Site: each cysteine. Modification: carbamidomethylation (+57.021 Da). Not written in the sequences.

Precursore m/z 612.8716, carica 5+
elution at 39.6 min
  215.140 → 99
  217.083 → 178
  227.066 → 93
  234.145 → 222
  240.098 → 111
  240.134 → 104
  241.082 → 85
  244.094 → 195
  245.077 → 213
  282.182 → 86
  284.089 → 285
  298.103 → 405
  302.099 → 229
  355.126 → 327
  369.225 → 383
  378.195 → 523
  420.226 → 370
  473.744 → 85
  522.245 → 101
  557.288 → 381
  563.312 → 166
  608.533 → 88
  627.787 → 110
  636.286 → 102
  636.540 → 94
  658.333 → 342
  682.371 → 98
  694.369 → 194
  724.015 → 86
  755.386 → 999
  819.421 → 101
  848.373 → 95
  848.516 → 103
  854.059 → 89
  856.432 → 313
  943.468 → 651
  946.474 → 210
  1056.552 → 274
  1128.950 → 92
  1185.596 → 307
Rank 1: EADGEQDEEEKDDGEAKEISTPTHWSK (90%)
Matched intensity: 71%
Protein match: Cell division cycle and apoptosis regulator protein 1 (CCAR1, Q8IX12)
Protein positions: 607-633
Neutral mass: 3059.322 Da
Residues the ladder does not order: E1-K17, S26-K27
Fragment ions: 234.145 [y2]; 420.226 [y3]; 557.288 [y4]; 658.333 [y5]; 755.386 [y6]; 378.195 [y6^2]; 856.432 [y7]; 943.468 [y8]; 1056.552 [y9]; 1185.596 [y10]; 298.103 [b3-H2O]; 355.126 [b4-H2O]; 217.083 [int(DE-CO)]; 227.066 [int(DE-H2O)]; 244.094 [int(QD)]; 245.077 [int(DE)]; 284.089 [int(DGE-H2O)]; 302.099 [int(DGE)]; 522.245 [int(PTHW)]

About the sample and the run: Species of origin: Homo sapiens. Conditions of this sample: material: cultured colon cancer cells; method: Q Exactive LC-MS/MS. The digest was prepared with trypsin. Ions fragmented via HCD.